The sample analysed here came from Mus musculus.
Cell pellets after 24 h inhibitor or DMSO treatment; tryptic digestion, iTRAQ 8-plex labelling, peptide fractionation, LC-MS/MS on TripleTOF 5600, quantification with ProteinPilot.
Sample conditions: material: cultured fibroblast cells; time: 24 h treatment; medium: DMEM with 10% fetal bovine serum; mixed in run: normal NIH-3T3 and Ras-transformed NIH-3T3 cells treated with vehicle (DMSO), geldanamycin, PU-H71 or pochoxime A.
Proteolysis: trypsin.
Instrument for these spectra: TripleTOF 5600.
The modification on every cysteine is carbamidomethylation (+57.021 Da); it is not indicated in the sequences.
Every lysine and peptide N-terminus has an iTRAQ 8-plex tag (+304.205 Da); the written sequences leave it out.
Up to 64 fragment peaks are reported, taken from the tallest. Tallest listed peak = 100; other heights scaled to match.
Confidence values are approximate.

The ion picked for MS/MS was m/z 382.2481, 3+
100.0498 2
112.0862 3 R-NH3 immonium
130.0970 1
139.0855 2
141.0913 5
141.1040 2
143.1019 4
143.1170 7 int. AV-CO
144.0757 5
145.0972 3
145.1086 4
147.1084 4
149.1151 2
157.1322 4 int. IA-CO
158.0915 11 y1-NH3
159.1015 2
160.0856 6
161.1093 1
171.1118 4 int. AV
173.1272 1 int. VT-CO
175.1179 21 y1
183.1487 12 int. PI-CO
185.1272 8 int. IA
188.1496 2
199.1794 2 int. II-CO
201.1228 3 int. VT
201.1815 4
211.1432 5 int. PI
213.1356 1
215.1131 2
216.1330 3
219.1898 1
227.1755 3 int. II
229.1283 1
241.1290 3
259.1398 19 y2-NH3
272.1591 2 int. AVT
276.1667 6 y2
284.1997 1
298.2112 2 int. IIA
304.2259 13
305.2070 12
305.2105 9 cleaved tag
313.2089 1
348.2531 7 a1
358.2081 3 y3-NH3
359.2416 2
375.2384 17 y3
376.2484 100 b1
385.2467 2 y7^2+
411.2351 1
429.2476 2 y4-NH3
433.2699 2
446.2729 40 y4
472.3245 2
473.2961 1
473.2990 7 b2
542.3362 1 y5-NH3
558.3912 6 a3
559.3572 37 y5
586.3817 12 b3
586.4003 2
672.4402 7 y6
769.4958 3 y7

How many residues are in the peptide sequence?
8 residues in total.

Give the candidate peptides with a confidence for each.
APIIAVTR, near certain, 99%

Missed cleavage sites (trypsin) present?
Zero.

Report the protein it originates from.
Pyruvate kinase PKM (Pkm, P52480), residues 448 to 455.

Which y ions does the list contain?
y1, y2, y3, y4, y5, y6 and y7.

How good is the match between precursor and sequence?
The theoretical m/z is 382.2500, which gives an error of -5.0 ppm.